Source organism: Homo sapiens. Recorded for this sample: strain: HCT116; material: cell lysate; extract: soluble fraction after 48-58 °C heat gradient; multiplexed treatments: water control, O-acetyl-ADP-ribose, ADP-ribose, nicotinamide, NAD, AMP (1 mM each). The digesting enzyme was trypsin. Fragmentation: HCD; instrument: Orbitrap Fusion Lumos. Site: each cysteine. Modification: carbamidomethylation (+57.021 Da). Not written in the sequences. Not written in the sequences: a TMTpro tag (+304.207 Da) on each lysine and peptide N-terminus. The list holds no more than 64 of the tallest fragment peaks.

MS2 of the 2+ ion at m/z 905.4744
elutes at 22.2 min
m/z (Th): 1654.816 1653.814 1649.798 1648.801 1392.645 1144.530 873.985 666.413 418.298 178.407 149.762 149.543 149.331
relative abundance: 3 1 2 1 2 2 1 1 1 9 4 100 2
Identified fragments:
* 1144.530 = y10
* 1392.645 = y12 +TF
* 418.298 = b1 +I
* 666.413 = b3 +TF
Best match: ITFPSSQQEAQNR (60%)